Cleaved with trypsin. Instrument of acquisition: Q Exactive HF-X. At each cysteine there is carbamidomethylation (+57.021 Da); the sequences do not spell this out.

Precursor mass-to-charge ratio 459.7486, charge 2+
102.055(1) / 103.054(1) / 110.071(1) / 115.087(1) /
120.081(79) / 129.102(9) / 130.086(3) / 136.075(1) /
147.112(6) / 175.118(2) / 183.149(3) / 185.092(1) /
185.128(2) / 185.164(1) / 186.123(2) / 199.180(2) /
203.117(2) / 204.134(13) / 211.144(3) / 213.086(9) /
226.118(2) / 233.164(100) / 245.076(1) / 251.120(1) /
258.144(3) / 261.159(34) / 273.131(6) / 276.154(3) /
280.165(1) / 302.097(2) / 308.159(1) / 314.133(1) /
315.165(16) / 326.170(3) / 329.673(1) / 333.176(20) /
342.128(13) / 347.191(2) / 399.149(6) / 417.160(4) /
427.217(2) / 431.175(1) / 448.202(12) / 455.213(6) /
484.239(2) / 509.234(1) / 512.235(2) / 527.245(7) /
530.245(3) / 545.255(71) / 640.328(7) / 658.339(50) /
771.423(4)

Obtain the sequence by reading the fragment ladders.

The precursor has m/z 459.7486 and charge 2+, which gives a neutral mass of 917.483 Da.

y series, read from the C-terminus, starting from water plus a proton (19.018):
y1 147.112: +128.094 = K
y2 204.134: +57.022 = G
y3 333.176: +129.042 = E
y4 448.202: +115.026 = D
y5 545.255: +97.053 = P
y6 658.339: +113.084 = L/I
y7 771.423: +113.084 = L/I
What remains between the final y ion and the whole peptide (MH+)? 147.07 = F

The matched peptide is FILPDEGK, calculated mass 917.486 Da. Telling L from I takes more than these masses.

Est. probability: 99%
Explained peaks:
* 102.055 = immonium E
* 120.081 = immonium F
* 129.102 = y1-H2O
* 130.086 = y1-NH3
* 147.112 = y1
* 183.149 = internal-LP-CO
* 185.092 = internal-PD-CO
* 186.123 = y2-H2O
* 204.134 = y2
* 211.144 = internal-LP
* 213.086 = internal-PD
* 233.164 = a2
* 245.076 = internal-DE
* 261.159 = b2
* 273.131 = y5^2
* 302.097 = internal-DEG
* 315.165 = y3-H2O
* 326.170 = internal-LPD
* 329.673 = y6^2
* 333.176 = y3
* 342.128 = internal-PDE
* 399.149 = internal-PDEG
* 431.175 = y4-NH3
* 448.202 = y4
* 455.213 = internal-LPDE
* 527.245 = y5-H2O
* 545.255 = y5
* 640.328 = y6-H2O
* 658.339 = y6
* 771.423 = y7